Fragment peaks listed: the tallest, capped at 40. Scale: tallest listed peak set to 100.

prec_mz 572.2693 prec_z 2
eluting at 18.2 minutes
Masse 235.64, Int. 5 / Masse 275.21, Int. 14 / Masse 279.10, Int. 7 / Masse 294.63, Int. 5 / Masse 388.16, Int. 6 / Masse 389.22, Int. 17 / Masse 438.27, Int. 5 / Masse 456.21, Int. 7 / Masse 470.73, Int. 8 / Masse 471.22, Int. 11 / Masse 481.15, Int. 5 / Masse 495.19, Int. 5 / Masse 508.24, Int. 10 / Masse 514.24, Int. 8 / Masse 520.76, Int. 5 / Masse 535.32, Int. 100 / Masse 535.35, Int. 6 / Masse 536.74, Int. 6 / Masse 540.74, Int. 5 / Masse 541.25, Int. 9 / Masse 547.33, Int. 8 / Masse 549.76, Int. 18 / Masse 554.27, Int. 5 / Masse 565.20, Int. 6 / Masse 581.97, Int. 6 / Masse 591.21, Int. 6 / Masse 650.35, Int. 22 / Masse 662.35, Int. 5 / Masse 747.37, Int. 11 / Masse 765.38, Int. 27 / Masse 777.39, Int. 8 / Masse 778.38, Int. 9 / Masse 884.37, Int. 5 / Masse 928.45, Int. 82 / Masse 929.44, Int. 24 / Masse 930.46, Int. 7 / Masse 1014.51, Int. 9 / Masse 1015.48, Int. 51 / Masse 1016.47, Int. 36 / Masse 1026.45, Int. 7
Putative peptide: [Carbamidomethyl]-ASYDDPYKK (confidence 0.90)
Elemental formula: C51H74N12O18
Monoisotopic mass: 1142.5244 Da
Share of listed intensity explained: 59%
Backbone bonds with an ion: 7 of 8
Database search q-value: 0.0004
From protein: RNA-binding protein 14 (RBM14, Q96PK6)
Protein positions: 586-594
Neutral mass: 1142.524 Da
Residues the ladder does not order: none
Peak labels: 275.21 is y2, 438.27 is y3, 535.32 is y4, 650.35 is y5, 765.38 is y6, 928.45 is y7, 1015.48 is y8, 508.24 is y8^2+, 747.37 is y6-H2O, 456.21 is y7-NH3^2+, 591.21 is b5-H2O, 389.22 is internal PYK

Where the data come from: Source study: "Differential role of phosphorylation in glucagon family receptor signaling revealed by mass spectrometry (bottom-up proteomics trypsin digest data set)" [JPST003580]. The sample was obtained from Homo sapiens. Sample details: strain: FreeStyle 293-F; material: cells; treatment: biotinylated GCGR antagonist; dose: 1 µM; time: 10 min. Peptides were generated by digestion with trypsin.